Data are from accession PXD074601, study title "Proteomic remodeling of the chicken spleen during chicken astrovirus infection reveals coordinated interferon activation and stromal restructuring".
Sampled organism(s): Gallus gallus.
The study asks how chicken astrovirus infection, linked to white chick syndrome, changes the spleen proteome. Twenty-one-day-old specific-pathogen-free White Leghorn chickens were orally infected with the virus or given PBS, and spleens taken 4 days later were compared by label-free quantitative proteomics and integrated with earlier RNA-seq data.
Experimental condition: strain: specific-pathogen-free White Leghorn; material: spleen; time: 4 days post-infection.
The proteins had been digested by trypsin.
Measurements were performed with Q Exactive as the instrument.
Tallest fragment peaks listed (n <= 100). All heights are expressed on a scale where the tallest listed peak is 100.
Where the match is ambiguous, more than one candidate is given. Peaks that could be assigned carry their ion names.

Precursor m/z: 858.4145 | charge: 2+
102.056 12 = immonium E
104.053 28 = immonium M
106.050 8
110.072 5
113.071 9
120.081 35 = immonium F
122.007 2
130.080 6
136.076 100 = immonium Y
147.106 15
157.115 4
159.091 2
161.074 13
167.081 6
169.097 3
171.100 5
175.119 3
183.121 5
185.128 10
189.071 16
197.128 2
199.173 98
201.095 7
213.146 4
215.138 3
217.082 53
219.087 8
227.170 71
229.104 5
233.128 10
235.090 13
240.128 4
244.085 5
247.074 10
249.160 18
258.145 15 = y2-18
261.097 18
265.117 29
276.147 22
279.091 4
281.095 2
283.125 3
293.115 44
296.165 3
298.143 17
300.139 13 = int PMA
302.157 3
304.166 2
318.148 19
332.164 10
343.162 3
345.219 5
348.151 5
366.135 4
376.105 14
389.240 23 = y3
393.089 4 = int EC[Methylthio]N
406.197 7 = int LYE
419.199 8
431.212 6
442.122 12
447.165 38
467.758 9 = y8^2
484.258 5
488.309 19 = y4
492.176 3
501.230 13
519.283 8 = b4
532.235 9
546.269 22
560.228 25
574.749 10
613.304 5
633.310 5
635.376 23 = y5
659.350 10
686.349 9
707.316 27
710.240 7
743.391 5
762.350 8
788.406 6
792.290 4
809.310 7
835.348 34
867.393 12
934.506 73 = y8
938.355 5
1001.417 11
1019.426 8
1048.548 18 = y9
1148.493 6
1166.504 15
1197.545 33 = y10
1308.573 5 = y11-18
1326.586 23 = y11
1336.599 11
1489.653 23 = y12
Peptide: LLYEC[Methylthio]NPMAFVIEK (0.99)
Modifications: methylthio (MMTS) blocking on C5
Molecular formula: C78H122N16O21S3
Calculated monoisotopic mass: 1714.8133 Da
Precursor neutral mass: 1714.814 Da
Stretches of unproven order: P7-A9, I12-K14